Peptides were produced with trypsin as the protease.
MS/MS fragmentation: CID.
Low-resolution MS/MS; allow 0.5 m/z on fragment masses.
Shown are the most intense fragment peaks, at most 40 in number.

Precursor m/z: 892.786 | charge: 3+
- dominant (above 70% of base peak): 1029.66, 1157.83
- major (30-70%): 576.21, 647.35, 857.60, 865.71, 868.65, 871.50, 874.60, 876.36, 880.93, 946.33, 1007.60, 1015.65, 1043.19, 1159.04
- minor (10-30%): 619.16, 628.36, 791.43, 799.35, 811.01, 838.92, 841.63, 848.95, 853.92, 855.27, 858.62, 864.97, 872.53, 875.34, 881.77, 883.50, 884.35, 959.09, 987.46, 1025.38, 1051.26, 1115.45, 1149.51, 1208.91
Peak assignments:
y5 576.21
y6 647.35
y9 987.46
y10 1115.45
y15++ 865.71
y18++ 1029.66
b6 619.16
b9 946.33
b17++ 959.09
b18++ 1015.65
b19++ 1051.26
b21++ 1157.83
b10-H2O 1025.38
Possible sequences:
* IVM[+15.9949]DGSPETPLEYIQVQIANVESK (prob. 90%)
Modifications: oxidation on M3
Chemical formula: C117H190N28O41S
Intensity explained: 40%
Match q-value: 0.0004
Measured neutral mass: 2675.336 Da
Order not shown by the fragments: I1-S6, P7-T9, P10-I14, V16-Q17, N20-V21, E22-K24